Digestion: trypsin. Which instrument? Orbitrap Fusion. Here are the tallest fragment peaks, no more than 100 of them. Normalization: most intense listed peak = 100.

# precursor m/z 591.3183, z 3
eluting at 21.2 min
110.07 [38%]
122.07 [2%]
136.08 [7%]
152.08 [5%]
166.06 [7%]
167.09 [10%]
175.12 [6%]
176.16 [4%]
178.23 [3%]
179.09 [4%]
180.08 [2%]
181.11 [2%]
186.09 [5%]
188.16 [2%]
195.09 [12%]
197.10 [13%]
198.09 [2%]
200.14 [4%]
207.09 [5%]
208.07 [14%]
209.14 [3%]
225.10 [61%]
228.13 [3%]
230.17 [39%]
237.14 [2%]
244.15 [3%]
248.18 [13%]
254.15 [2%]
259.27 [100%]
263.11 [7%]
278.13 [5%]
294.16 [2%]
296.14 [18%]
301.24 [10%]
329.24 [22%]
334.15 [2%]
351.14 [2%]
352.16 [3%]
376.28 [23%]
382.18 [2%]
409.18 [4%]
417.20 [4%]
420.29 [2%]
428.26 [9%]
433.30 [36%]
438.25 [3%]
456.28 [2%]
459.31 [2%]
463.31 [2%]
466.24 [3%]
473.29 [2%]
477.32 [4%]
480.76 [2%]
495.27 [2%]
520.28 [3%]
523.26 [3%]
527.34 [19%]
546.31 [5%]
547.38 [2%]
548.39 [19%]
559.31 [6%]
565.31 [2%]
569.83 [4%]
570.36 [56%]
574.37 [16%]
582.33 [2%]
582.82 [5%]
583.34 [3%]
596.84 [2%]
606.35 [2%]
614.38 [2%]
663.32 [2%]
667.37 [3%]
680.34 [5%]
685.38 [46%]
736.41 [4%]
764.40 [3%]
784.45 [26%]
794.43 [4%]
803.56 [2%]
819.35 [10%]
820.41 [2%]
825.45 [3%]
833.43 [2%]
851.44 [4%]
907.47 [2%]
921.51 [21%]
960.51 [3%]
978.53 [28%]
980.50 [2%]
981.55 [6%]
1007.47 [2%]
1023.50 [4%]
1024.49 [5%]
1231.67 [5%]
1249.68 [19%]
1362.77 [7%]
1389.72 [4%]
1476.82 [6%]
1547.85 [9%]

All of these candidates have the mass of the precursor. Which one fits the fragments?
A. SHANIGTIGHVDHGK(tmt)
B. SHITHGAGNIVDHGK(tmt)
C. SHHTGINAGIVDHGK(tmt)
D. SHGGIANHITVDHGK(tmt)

Choose A, SHANIGTIGHVDHGK(tmt). Ion types: b and y; matched: 17 for A, 8 for B, 7 for C and 9 for D.

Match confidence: 99%
What each peak is:
  110.07 imm H
  167.09 internal-GH-CO
  186.09 internal-AN
  195.09 internal-GH
  197.10 a2
  200.14 internal-NI-CO
  207.09 b2-H2O
  209.14 internal-HV-CO
  225.10 b2
  228.13 internal-NI
  230.17 tag ion
  237.14 internal-HV
  278.13 b3-H2O
  294.16 internal-GHV
  296.14 b3
  352.16 internal-HVD
  376.28 y1
  409.18 internal-GHVD
  433.30 y2
  480.76 y7-H2O^2
  495.27 a5
  523.26 b5
  546.31 y8^2
  570.36 y3
  596.84 y9^2
  663.32 b7-H2O
  667.37 y4-H2O
  685.38 y4
  784.45 y5
  833.43 b9-H2O
  851.44 b9
  921.51 y6
  978.53 y7
  1231.67 y10-H2O
  1249.68 y10
  1362.77 y11
  1476.82 y12
  1547.85 y13